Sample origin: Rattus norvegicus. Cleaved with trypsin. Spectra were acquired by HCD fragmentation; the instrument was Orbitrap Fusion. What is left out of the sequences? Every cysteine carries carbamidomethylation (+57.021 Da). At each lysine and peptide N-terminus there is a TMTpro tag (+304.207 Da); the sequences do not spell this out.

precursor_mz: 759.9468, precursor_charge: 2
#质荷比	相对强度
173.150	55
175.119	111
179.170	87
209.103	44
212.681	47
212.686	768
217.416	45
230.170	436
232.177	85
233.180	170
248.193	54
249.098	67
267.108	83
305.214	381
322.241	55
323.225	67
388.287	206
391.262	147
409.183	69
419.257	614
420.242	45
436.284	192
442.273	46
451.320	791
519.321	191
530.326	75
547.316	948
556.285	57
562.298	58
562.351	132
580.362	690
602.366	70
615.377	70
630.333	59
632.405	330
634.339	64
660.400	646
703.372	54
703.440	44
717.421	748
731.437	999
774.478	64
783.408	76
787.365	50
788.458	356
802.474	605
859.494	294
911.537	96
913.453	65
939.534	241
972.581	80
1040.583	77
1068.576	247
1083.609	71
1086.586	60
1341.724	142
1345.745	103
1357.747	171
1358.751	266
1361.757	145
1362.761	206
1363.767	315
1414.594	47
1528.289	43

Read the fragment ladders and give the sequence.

Given a precursor m/z of 759.9468 and a charge of 2+, the neutral mass equals 1517.879 Da.

From the C-terminus, the y series, with water plus one proton (19.018) as its origin:
y1 451.320: +432.302 = K(+304.21)
y2 580.362: +129.042 = E
y3 717.421: +137.059 = H
y4 788.458: +71.037 = A
y5 859.494: +71.036 = A
y6 972.581: +113.087 = L/I
Spacing between the final y ion and MH+: 546.31 = tentatively N + Q, after taking off the terminal +304.21, order unknown

b series, read from the N-terminus, beginning at a proton (1.007):
b1 419.257: +418.250 = N with the terminal +304.21
b2 547.316: +128.059 = Q
b3 660.400: +113.084 = L/I
b4 731.437: +71.037 = A
b5 802.474: +71.037 = A
b6 939.534: +137.060 = H
b7 1068.576: +129.042 = E
(MH+ - H2O) less the final b ion: 432.30 = K(+304.21)

Peptide match NQIAAHEK; calc. mass 1517.881 Da. The mass differences alone cannot distinguish L from I.

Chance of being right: 0.99
Interpreted peaks: 209.103 -> int AH; 249.098 -> int HE-H2O; 267.108 -> int HE; 305.214 -> tag ion; 391.262 -> a1; 409.183 -> int AAHE; 419.257 -> b1; 451.320 -> y1; 519.321 -> a2; 547.316 -> b2; 562.351 -> y2-H2O; 580.362 -> y2; 632.405 -> a3; 660.400 -> b3; 703.440 -> a4; 717.421 -> y3; 731.437 -> b4; 774.478 -> a5; 788.458 -> y4; 802.474 -> b5; 859.494 -> y5; 911.537 -> a6; 939.534 -> b6; 972.581 -> y6; 1040.583 -> a7; 1068.576 -> b7; 1083.609 -> y7-NH3